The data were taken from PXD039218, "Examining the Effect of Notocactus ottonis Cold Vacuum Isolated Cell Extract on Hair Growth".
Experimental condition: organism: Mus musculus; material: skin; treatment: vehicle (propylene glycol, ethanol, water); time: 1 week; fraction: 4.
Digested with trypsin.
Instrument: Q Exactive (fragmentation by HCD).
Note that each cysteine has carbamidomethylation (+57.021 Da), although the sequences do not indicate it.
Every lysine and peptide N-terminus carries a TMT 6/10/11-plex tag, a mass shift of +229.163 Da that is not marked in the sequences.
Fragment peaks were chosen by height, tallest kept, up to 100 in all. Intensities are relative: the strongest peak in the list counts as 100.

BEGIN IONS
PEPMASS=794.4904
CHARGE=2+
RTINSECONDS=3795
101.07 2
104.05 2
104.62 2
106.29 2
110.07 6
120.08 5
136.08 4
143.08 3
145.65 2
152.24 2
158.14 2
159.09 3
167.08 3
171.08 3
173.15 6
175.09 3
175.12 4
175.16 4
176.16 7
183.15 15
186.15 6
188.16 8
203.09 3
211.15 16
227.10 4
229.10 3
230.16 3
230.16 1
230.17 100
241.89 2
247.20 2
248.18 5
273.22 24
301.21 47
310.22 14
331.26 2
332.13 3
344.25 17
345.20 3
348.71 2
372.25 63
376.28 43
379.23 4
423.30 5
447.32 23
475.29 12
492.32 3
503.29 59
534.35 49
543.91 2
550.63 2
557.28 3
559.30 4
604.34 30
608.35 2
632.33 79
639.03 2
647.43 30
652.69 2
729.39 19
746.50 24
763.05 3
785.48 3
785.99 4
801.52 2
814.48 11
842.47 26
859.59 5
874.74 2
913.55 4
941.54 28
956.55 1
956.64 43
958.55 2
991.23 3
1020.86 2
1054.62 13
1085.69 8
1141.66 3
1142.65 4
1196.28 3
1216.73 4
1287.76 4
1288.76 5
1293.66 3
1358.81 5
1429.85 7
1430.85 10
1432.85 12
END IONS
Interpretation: AAMEPIVISAK
ID confidence: 99%
Runners-up: -
Mods: only the fixed ones
Chemical formula: C66[13C]8H128N14[15N]2O19S
Calculated monoisotopic mass: 1586.9471 Da
Precursor error: +12.0 ppm
Share of listed intensity explained: 83%
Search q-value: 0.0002
Source protein: Talin-1 (Tln1, P26039)
Location: 1594-1604
Interpreted peaks:
376.28,y1
447.32,y2
534.35,y3
647.43,y4
746.50,y5
859.59,y6
956.64,y7
1085.69,y8
1216.73,y9
1287.76,y10
301.21,b1
372.25,b2
503.29,b3
632.33,b4
729.39,b5
842.47,b6
941.54,b7
1054.62,b8
1141.66,b9
273.22,a1
344.25,a2
475.29,a3
604.34,a4
814.48,a6
913.55,a7
785.48,parent-H2O^2+
175.09,internal AM-CO
183.15,internal PI-CO
203.09,internal AM
211.15,internal PI
227.10,internal EP
310.22,internal PIV
332.13,internal AME
423.30,internal PIVI
104.05,M immonium
230.17,tag ion
785.99,parent-H2O^2+ 13C
1142.65,b9 13C
1288.76,y10 13C